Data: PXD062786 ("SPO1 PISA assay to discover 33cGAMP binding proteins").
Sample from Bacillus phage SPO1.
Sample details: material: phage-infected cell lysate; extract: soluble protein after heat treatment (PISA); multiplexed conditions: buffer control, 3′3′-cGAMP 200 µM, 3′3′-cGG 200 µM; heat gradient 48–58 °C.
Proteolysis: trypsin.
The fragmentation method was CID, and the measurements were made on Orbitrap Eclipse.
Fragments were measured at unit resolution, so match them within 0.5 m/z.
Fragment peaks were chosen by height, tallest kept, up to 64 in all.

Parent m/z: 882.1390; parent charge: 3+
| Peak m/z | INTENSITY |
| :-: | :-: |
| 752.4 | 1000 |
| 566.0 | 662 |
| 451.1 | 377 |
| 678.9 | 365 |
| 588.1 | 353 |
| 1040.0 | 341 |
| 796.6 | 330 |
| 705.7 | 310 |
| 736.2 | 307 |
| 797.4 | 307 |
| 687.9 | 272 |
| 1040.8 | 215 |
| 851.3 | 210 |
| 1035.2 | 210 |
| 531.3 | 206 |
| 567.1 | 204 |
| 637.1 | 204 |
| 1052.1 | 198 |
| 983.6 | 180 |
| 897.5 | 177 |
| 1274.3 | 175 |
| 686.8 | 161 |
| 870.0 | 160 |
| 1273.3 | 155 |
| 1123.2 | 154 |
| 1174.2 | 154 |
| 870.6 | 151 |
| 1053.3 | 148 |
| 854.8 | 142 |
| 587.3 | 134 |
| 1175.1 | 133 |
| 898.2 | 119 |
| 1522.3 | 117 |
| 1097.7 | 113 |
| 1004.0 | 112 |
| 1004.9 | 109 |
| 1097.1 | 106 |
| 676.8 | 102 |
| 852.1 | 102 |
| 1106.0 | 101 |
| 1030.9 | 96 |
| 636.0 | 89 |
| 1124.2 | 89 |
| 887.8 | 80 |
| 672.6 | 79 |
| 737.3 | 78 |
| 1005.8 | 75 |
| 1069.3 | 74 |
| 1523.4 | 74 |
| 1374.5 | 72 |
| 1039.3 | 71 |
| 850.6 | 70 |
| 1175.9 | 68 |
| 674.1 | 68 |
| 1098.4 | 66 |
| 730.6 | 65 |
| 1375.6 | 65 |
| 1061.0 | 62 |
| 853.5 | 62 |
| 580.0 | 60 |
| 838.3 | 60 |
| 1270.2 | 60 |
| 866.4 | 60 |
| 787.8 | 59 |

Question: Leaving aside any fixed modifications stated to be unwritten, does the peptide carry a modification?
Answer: Yes, the following: a TMTpro tag on the N-terminus and a TMTpro tag on K20.

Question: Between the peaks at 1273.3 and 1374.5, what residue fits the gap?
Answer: The observed gap, 101.2, agrees with the residue mass of threonine (T), 101.0.

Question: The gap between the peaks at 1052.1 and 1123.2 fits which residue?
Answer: The residue matching the gap of 71.1 is alanine (A), residue mass 71.0.

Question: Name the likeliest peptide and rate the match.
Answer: [+304.2071]-TQDGGQIGIVTFANSDGLDK[+304.2071]
Estimated confidence: 99%

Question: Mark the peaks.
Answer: 451.1 [y1], 566.0 [y2], 678.9 [y3], 736.2 [y4], 851.3 [y5], 1052.1 [y7], 1123.2 [y8], 1270.2 [y9], 1174.2 [b9], 1273.3 [b10], 637.1 [b10²⁺], 1374.5 [b11], 796.6 [b13²⁺], 853.5 [b14²⁺], 897.5 [b15²⁺], 983.6 [b17²⁺], 1040.0 [b18²⁺], 1097.7 [b19²⁺], 1035.2 [y7-NH3], 752.4 [b12-H2O²⁺], 787.8 [b13-H2O²⁺], 1030.9 [b18-H2O²⁺], 567.1 [y2 M+1], 737.3 [y4 M+1], 852.1 [y5 M+1], 1053.3 [y7 M+1], 1124.2 [y8 M+1], 1175.1 [b9 M+1], 1375.6 [b11 M+1]

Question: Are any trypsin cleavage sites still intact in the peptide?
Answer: Zero.